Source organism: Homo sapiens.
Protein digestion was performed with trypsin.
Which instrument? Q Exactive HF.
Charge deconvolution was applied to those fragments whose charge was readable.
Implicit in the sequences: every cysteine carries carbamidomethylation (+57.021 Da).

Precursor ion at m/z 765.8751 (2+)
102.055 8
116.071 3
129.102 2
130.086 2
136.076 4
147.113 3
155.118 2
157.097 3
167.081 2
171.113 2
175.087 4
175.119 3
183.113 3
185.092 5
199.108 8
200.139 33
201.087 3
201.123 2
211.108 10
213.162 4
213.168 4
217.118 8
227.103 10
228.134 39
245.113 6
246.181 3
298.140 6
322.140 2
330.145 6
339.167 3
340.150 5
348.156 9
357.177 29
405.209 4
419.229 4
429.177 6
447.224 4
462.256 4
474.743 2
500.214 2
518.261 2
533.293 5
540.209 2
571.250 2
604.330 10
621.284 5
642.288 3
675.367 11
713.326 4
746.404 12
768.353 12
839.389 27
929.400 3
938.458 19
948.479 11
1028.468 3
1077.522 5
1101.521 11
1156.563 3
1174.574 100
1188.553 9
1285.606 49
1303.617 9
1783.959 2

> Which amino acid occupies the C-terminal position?
Lysine (K)

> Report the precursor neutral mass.
1529.736 Da; that is (m/z − 1.00728) times 2.

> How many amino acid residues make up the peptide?
14 residues.

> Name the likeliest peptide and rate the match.
NLEPEW(ox)AAAASEVK
Estimated confidence: 90%

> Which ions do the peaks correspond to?
102.055 Imm-E
129.102 y1-H2O+
130.086 y1-NH3+
147.113 y1+
199.108 internal EP-CO
200.139 a2+
211.108 b2-NH3+
227.103 internal EP
228.134 b2+
246.181 y2+
339.167 b3-H2O+
340.150 b3-NH3+
357.177 b3+
429.177 internal PEW(ox)
462.256 y4+
474.743 y9++
500.214 internal PEW(ox)A
533.293 y5+
571.250 internal PEW(ox)AA
604.330 y6+
642.288 internal PEW(ox)AAA
675.367 y7+
746.404 y8+
948.479 y9+
1077.522 y10+
1156.563 y11-H2O+
1174.574 y11+
1285.606 y12-H2O+
1303.617 y12+